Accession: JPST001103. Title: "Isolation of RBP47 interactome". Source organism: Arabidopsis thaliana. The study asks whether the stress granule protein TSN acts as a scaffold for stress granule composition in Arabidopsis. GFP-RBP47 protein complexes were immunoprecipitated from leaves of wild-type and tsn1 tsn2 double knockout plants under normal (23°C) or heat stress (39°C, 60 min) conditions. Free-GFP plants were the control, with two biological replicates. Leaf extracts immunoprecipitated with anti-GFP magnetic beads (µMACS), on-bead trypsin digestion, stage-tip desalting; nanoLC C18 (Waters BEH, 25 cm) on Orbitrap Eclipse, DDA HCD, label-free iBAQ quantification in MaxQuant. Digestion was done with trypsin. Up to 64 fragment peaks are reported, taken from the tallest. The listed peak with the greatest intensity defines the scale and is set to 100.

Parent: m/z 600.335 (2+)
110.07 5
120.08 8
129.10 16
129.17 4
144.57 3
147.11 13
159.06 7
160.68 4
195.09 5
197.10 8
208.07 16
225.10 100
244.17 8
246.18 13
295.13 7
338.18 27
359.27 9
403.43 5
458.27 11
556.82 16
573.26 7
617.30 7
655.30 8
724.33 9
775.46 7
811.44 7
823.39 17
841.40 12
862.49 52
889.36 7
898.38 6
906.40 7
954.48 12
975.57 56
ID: SHISETSVIVK, 0.99
PTMs: none
Molecular formula: C52H90N14O18
Monoisotopic mass: 1198.6558 Da
Matched intensity: 76%
Bond coverage: 8 of 10
Neutral mass: 1198.655 Da
Termini: one end was not made by the enzyme
Residues the ladder does not order: E5-T6, S7-V8
Identified fragments: 110.07 imm. H | 129.10 y1-H2O | 147.11 y1 | 197.10 a2 | 225.10 b2 | 246.18 y2 | 338.18 b3 | 359.27 y3 | 556.82 y10^2 | 655.30 b6 | 724.33 b7-H2O | 775.46 y7 | 823.39 b8-H2O | 841.40 b8 | 862.49 y8 | 954.48 b9 | 975.57 y9